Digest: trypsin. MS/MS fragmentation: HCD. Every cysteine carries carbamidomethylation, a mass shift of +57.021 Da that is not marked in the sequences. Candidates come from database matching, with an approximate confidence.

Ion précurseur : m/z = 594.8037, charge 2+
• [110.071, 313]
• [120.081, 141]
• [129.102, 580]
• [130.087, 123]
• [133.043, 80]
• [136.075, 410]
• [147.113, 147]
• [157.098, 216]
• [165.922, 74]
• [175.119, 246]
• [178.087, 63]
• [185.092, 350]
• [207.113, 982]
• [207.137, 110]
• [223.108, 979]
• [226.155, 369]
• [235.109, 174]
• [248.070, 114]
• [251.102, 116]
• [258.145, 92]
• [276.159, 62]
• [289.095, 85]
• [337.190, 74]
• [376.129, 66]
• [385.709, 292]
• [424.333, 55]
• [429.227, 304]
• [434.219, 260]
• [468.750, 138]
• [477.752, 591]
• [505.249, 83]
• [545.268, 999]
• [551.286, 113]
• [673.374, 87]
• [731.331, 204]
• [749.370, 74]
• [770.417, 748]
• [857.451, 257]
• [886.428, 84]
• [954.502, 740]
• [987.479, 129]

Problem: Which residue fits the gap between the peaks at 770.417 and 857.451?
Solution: With a residue mass of 87.032, serine (S) matches the gap of 87.034.

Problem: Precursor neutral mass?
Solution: 1187.593 Da. Working: subtract the proton mass 1.00728 from the m/z, then multiply by 2.

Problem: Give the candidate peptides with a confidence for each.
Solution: SFPSPKPGSER
Confidence: 0.99
Next best: nothing close

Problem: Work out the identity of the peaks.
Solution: immonium F 120.081, int(PS-CO) 157.098, y1 175.119, int(PS) 185.092, a2 207.113, int(PK) 226.155, b2 235.109, y6^2+ 337.190, y7^2+ 385.709, y8^2+ 429.227, b9-H2O^2+ 434.219, y9-H2O^2+ 468.750, y9^2+ 477.752, y5 545.268, y10^2+ 551.286, y6 673.374, y7 770.417, y8 857.451, y9 954.502

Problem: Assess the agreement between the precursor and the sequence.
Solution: The calculated m/z is 594.8040, so the error is -0.5 ppm.

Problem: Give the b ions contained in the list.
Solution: b2.

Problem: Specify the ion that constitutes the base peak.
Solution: The peak at m/z 545.268 belongs to y5, i.e. the last 5 residues (PGSER), charge 1+.

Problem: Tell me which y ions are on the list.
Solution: y1, y5, y6, y7, y8, y9 and y10.